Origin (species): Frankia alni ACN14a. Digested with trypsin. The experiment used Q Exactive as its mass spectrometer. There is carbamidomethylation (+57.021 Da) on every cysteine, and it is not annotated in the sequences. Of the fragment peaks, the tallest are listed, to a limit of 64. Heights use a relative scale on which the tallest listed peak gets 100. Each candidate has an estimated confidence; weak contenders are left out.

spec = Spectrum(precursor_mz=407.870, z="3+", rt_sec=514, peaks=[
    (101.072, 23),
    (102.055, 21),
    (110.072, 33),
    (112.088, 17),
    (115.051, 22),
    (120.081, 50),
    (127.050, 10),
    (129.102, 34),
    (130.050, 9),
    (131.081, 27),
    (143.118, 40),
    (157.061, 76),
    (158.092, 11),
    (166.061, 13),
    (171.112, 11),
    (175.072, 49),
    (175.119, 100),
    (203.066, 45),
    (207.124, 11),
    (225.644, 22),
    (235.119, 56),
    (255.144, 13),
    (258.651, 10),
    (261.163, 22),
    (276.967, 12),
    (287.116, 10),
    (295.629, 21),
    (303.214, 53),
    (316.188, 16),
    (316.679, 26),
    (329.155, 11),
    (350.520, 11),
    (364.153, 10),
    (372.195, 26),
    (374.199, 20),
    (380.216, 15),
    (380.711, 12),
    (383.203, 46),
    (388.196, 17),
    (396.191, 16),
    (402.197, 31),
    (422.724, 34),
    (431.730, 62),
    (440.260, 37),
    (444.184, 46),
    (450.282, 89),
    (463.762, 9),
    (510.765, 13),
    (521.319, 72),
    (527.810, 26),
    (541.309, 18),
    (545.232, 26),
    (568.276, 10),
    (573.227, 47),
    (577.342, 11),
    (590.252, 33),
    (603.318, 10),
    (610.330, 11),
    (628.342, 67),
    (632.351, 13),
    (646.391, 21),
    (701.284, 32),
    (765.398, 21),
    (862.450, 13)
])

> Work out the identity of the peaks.
175.119: y1 +R; 303.214: y2 +K; 450.282: y3 +F; 225.644: y3++; 521.319: y4 +A; 261.163: y4++; 350.520: y8+++; 329.155: b3 +GDR; 444.184: b4 +D; 573.227: b5 +E; 287.116: b5++; 701.284: b6 +Q; 158.092: y1-NH3; 632.351: y5-NH3; 316.679: y5-NH3++; 380.711: y6-H2O++; 545.232: a5; 402.197: p-NH3+++; 101.072: imm(Q); 102.055: imm(E); 112.088: imm(R-NH3); 120.081: imm(F)

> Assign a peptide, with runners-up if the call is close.
GDRDEQAFKR
Reliability: 99%
Probable co-eluting peptide: SDSAPHSTPAPR [z=3] - 203.066: b2; 440.260: y4; 541.309: y5; 628.342: y6; 765.398: y7; 862.450: y8